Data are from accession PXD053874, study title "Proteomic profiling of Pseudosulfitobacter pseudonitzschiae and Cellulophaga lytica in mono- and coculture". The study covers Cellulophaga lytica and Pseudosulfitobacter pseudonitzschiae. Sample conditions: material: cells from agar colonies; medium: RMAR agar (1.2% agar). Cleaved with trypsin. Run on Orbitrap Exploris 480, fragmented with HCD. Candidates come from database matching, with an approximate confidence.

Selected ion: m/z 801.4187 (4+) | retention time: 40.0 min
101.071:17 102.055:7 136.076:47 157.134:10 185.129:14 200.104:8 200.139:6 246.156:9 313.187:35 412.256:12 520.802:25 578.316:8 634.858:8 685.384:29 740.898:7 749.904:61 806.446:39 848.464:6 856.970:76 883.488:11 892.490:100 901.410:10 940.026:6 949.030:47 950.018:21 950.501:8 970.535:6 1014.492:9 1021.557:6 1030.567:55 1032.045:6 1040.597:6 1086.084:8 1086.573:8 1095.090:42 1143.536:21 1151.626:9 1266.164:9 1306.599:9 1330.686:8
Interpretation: IAQVMEDNLEYLATLETIDNGKPIREAR 0.99
PTMs: none
Chemical formula: C138H228N38O47S
Mass error: +3.7 ppm
Intensity explained: 94%
Protein match: Aldehyde Dehydrogenase (Celly_1449, F0RIE5)
Species: Cellulophaga lytica
Annotation:
246.156: y2
1040.597: y9
520.802: y9^2+
578.316: y10^2+
634.858: y11^2+
685.384: y12^2+
749.904: y13^2+
806.446: y14^2+
856.970: y15^2+
892.490: y16^2+
949.030: y17^2+
1030.567: y18^2+
1095.090: y19^2+
1151.626: y20^2+
1266.164: y22^2+
1330.686: y23^2+
185.129: b2
313.187: b3
412.256: b4
901.410: b8
1014.492: b9
1143.536: b10
1306.599: b11
740.898: y13-H2O^2+
848.464: y15-NH3^2+
883.488: y16-H2O^2+
940.026: y17-H2O^2+
1021.557: y18-H2O^2+
1086.084: y19-H2O^2+
1086.573: y19-NH3^2+
157.134: a2
200.104: internal AQ
101.071: Imm-Q
102.055: Imm-E
136.076: Imm-Y